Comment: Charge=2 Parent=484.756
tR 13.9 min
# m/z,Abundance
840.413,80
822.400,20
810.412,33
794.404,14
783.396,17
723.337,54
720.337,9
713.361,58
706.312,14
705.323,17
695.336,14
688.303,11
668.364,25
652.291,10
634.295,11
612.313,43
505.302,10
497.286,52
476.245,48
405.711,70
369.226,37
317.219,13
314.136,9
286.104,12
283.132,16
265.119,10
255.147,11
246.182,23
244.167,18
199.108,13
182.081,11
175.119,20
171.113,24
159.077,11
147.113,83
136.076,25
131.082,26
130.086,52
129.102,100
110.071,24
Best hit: KGDYSTAVK
Certainty: firm
Runners-up: none
Modified residues: none | Monoisotopic mass: 967.4975 Da | From protein: Stress-induced-phosphoprotein 1 (Stip1, Q9VPN5) | Organism: Drosophila melanogaster | Observed mass: 967.497 Da
Matched peaks:
m/z 129.10: y1-H2O
m/z 130.09: y1-NH3
m/z 136.08: Y immonium
m/z 147.11: y1
m/z 171.11: int AV
m/z 246.18: y2
m/z 317.22: y3
m/z 476.25: prec-NH3++
m/z 505.30: y5
m/z 652.29: b6
m/z 668.36: y6
m/z 695.34: a7
m/z 705.32: b7-H2O
m/z 706.31: b7-NH3
m/z 723.34: b7
m/z 783.40: y7
m/z 794.40: a8
m/z 822.40: b8
m/z 840.41: y8

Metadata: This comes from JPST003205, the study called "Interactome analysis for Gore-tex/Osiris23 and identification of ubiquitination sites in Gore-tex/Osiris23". Sampled organism(s): Drosophila melanogaster. The sample: strain: Schneider 2 (S2) cells; material: cultured cells; medium: Sf-900II serum-free medium. The protease used was trypsin.